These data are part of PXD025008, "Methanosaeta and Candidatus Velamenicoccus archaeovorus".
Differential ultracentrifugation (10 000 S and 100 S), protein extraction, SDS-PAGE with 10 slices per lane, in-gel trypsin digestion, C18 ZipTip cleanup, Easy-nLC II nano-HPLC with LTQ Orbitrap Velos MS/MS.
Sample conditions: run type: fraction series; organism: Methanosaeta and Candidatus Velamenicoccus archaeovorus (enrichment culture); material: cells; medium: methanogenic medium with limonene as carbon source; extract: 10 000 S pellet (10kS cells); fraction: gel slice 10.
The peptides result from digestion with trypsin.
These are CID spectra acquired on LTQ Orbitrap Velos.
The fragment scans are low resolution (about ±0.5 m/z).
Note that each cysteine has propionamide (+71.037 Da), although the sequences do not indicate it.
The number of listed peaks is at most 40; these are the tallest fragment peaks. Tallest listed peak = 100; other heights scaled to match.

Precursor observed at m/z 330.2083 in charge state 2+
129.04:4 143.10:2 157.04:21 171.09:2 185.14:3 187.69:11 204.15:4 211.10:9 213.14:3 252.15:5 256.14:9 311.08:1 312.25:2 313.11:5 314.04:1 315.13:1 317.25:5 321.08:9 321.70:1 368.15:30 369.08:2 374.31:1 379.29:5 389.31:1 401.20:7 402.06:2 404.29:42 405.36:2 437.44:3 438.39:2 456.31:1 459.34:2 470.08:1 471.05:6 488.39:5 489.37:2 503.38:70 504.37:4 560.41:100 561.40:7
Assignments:
204.15 y2 +GK
317.25 y3 +L
404.29 y4 +S
503.38 y5 +V
252.15 y5(2+)
560.41 y6 +G
157.04 b2 +VG
256.14 b3 +V
456.31 b5 +SL
321.08 precursor-H2O(2+)
405.36 y4+i
504.37 y5+i
561.40 y6+i
Sequence: VGVSLGK [very high]
Modified residues: none
Theoretical neutral mass: 658.4014 Da
Matched intensity: 71%
Backbone bonds with an ion: 5 of 6
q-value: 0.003
Observed mass: 658.402 Da